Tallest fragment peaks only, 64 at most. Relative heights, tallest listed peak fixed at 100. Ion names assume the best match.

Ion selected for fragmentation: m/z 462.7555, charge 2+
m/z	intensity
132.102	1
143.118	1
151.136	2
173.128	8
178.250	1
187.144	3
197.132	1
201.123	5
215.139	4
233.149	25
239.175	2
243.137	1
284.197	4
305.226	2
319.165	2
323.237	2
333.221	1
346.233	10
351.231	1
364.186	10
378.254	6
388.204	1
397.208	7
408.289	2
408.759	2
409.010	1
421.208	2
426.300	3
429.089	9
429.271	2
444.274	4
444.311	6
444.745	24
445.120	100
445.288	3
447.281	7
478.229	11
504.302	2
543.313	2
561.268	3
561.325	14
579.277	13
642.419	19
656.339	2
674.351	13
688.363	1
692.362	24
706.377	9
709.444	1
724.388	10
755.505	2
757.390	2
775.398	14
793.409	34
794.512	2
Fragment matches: 132.102 (y1+ +I) | 233.149 (y2+ +T) | 346.233 (y3+ +I) | 447.281 (y4+ +T) | 504.302 (y5+ +G) | 561.325 (y6+ +G) | 724.388 (y7+ +Y) | 201.123 (b2+ +SL) | 364.186 (b3+ +Y) | 421.208 (b4+ +G) | 478.229 (b5+ +G) | 579.277 (b6+ +T) | 692.362 (b7+ +I) | 793.409 (b8+ +T) | 215.139 (y2-H2O+) | 429.271 (y4-H2O+) | 543.313 (y6-H2O+) | 706.377 (y7-H2O+) | 561.268 (b6-H2O+) | 674.351 (b7-H2O+) | 775.398 (b8-H2O+) | 173.128 (a2+)
First choice: SLYGGTITI
Certainty: 0.99
Modifications: none
Molecular formula: C42H69N9O14
Share of listed intensity explained: 50%
Bond coverage: 7 of 8
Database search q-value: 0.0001
Taxon: Homo sapiens
Measured neutral mass: 923.496 Da
Order not fixed by the main ion series: S1-L2

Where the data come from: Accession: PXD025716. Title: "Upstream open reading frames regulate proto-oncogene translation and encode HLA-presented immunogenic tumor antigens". The sample under study is from Homo sapiens. Conditions of this sample: material: CD34-enriched hematopoietic progenitor cells from mobilized blood; clinical group: benign (no hematological malignancy); extract: HLA class I peptides (W6/32 immunoaffinity); method: nano-LC-MS/MS, Orbitrap Fusion Lumos, CID, positive. The analysis was done without digesting the sample with a protease. Fragmentation mode: CID.